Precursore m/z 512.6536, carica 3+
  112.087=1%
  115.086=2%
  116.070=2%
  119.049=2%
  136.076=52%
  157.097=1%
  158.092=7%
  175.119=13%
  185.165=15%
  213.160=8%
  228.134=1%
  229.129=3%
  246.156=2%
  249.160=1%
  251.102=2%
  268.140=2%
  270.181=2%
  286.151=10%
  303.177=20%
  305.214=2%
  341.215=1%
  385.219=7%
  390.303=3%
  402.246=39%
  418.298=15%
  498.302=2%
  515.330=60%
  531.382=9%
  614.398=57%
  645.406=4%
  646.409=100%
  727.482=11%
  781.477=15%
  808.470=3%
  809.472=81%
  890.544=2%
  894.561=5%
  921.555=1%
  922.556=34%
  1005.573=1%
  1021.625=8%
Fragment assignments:
175.119 → y1
246.156 → y2
303.177 → y3
402.246 → y4
515.330 → y5
614.398 → y6
727.482 → y7
890.544 → y8
1005.573 → y9
418.298 → b1
531.382 → b2
646.409 → b3
809.472 → b4
922.556 → b5
1021.625 → b6
158.092 → y1-NH3
229.129 → y2-NH3
286.151 → y3-NH3
385.219 → y4-NH3
498.302 → y5-NH3
390.303 → a1
781.477 → a4
894.561 → a5
157.097 → internal VG
185.165 → internal LV-CO
213.160 → internal LV
228.134 → internal VGA
270.181 → internal IVG
341.215 → internal IVGA
112.087 → imm. R-NH3
136.076 → imm. Y
305.214 → intact tag
Sequences that fit:
1. [+304.2071]-LLDYLVIVGAR (99%)
Mods: a TMTpro tag on the N-terminus
Elemental formula: C66[13C]7H123N15[15N]2O18
Source protein: MAP kinase-activating death domain protein (Madd, O08873)
Position in protein: 10-20
Protein's organism: Rattus norvegicus

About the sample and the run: The biological source of the sample is Rattus norvegicus. Protein digestion was performed with trypsin. Acquired on Q Exactive HF.